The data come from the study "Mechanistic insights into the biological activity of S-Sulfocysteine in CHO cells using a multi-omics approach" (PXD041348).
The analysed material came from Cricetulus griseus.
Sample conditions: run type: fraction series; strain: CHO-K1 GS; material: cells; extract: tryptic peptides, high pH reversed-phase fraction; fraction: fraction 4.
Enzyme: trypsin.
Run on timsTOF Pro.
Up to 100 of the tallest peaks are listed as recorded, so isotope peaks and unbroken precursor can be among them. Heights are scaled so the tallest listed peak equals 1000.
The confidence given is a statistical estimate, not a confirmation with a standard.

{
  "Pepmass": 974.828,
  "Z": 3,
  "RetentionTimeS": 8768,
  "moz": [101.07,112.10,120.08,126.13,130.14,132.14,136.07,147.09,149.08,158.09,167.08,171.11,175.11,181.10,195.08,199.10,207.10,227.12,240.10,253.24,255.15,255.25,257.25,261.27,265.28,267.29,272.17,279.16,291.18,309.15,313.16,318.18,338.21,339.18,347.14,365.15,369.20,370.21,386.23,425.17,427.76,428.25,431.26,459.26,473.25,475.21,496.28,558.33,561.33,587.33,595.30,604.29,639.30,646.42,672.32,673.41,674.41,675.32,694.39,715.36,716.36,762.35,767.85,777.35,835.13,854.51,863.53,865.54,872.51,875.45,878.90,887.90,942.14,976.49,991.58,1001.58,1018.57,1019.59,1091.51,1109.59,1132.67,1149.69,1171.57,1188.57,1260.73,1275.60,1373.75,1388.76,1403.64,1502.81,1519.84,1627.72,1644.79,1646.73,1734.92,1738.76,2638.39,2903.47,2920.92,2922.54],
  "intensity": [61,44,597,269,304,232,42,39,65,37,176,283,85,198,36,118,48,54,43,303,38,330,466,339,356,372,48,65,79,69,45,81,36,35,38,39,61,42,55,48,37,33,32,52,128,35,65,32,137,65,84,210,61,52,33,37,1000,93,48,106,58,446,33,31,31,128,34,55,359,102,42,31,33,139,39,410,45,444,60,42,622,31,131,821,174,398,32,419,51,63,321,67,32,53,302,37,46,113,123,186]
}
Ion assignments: 272.17 = y2 | 473.25 = y4 | 604.29 = y5 | 675.32 = y6 | 762.35 = y7 | 875.45 = y8 | 976.49 = y9 | 1091.51 = y10 | 1188.57 = y11 | 1275.60 = y12 | 1403.64 = y13 | 767.85 = y14++ | 561.33 = b2 | 674.41 = b3 | 872.51 = b5 | 1019.59 = b6 | 1132.67 = b7 | 1260.73 = b8 | 1388.76 = b9 | 1519.84 = b10 | 1734.92 = b12 | 158.09 = y1-NH3 | 255.15 = y2-NH3 | 854.51 = b5-H2O | 1001.58 = b6-H2O | 1502.81 = b10-NH3 | 646.42 = a3 | 347.14 = internal-MQS | 459.26 = internal-LPTF | 101.07 = immonium Q | 120.08 = immonium F | 126.13 = tag reporter | 130.14 = tag reporter | 132.14 = tag reporter
Sequence: [+304.2071]-QQLPTFLQQMQSPDTLSAMSNPR
Certainty: secure
PTMs: a TMTpro tag on the N-terminus; Calculated mass: 2921.4700 Da; Intensity explained: 59%; Bond coverage: 18 of 22; Measured neutral mass: 2921.462 Da; Order not fixed by the main ion series: Q1-Q2, P4-T5, S20-N21, P22-R23